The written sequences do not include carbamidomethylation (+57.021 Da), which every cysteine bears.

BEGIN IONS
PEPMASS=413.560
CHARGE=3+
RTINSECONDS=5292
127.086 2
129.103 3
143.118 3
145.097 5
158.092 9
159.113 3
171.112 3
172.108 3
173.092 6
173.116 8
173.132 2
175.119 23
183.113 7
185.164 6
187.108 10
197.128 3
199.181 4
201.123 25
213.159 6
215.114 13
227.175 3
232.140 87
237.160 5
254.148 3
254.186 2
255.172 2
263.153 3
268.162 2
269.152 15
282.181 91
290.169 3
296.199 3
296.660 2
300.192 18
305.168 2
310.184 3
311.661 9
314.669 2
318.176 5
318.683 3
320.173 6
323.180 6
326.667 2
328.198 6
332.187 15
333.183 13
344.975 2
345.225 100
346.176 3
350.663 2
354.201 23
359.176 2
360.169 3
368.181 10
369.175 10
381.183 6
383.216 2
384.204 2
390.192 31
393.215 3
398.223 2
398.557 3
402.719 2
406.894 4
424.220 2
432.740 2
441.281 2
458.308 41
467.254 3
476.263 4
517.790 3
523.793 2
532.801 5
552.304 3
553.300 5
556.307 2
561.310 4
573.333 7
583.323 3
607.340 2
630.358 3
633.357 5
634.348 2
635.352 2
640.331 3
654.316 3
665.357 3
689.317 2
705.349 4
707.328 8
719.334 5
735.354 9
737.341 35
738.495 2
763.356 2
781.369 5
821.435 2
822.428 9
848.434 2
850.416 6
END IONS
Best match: ATLSVLGDILGR + an aluminium ion in place of three protons (+23.958 Da) (site open) - good
Observed mass: 1237.658 Da
Explained peaks:
- 145.097: a_2
- 158.092: y_1-NH3
- 173.092: b_2
- 173.116: y_3²⁺
- 175.119: y_1
- 215.114: y_2-NH3
- 232.140: y_2
- 282.181: int LSV-H2O
- 300.192: int LSV
- 328.198: y_3-NH3
- 345.225: y_3
- 384.204: y_7²⁺
- 441.281: y_4-NH3
- 458.308: y_4
- 654.316: y_6
- 763.356: b_8-H2O
- 781.369: b_8

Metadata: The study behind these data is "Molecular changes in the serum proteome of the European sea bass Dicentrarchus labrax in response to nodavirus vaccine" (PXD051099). The specimen is from Dicentrarchus labrax. Sample conditions: material: blood serum. Digestion of the proteins employed trypsin. Analysis was carried out on Orbitrap Exploris 480.